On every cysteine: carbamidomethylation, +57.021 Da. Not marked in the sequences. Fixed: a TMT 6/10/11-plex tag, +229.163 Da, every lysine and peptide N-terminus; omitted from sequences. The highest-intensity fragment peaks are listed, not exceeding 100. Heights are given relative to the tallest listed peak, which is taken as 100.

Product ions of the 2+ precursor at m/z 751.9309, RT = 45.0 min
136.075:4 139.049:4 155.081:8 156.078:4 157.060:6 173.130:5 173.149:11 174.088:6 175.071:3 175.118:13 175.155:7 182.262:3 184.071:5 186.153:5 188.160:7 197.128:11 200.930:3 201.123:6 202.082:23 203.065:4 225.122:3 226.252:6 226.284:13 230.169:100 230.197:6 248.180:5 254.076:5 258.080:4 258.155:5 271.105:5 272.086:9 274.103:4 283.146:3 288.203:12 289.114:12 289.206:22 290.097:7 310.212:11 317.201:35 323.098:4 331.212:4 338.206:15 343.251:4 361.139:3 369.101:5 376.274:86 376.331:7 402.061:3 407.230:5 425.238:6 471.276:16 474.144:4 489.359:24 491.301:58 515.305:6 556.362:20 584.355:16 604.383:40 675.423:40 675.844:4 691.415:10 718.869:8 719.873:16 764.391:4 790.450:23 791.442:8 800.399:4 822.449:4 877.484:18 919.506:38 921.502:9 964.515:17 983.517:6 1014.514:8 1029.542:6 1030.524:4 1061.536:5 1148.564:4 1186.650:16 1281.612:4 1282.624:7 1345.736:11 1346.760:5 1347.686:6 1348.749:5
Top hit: SPGLPMSDLK [0.90]
Modified residues: only the fixed ones | Elemental formula: C61[13C]8H117N13[15N]2O19S | Theoretical neutral mass: 1501.8580 Da | Explained intensity: 43% | Bonds covered: 8 of 9 | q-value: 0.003 | From protein: Myosin phosphatase Rho-interacting protein (MPRIP, Q6WCQ1) | Precursor neutral mass: 1501.847 Da | Residues the ladder does not order: P2-G3
What each peak is:
230.17,cleaved tag
289.21,a1
317.20,b1
376.27,y1
471.28,b3
489.36,y2
556.36,a4
584.36,b4
604.38,y3
691.42,y4
822.45,y5
919.51,y6
1014.51,b8
1186.65,y9

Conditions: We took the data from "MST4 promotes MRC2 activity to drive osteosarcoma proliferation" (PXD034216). This one is from Homo sapiens. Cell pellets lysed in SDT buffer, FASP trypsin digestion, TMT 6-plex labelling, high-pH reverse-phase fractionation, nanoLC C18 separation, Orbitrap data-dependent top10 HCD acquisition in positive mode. Sample conditions: strain: SaOS-2; material: osteosarcoma cells; tmt mix: MST4 overexpression and empty vector control, three replicates each. Cleaved with trypsin. The spectra come from Orbitrap Fusion, and fragmentation was by HCD.